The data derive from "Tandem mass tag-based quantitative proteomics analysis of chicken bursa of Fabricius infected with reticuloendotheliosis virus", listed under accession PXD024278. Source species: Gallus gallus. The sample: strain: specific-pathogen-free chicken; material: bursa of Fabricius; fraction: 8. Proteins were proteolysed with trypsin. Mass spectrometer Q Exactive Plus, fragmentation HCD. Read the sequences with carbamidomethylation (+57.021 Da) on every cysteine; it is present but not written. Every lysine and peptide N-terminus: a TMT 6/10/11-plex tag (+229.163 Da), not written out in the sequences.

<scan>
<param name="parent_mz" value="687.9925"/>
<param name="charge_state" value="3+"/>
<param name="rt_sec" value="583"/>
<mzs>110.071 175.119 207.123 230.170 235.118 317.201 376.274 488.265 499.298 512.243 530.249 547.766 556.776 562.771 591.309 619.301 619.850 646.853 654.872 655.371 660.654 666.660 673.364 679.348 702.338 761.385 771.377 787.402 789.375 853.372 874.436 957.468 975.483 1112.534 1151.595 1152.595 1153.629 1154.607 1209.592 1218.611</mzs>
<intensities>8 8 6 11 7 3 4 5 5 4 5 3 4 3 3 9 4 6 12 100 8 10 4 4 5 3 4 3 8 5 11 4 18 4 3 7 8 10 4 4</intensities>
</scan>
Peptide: GGSGMM[Oxidation]SPHTSNSSPINR
Conf.: probable
Other candidates: GGSGM[Oxidation]MSPHTSNSSPINR - outside chance
PTMs: oxidation on M6
Elemental formula: C79[13C]4H137N26[15N]O30S2
Theoretical neutral mass: 2060.9571 Da
Matched intensity: 39%
Bond coverage: 10 of 17
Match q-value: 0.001
Observed mass: 2060.956 Da
Residues whose order the peaks leave open: G1-G4, M6-S7, P15-N17
Peak assignments (first sequence): y1 (175.119), y4 (499.298), y6 (673.364), y7 (787.402), y8 (874.436), y9 (975.483), y10 (1112.534), y10²⁺ (556.776), y11 (1209.592), b4 (488.265), b5 (619.301), b7 (853.372), y9-H2O (957.468), y10-H2O²⁺ (547.766), b6-CH4SO (702.338), b7-CH4SO (789.375), a5 (591.309), prec-CH4SO³⁺ (666.660), imm H (110.071), whole tag (230.170)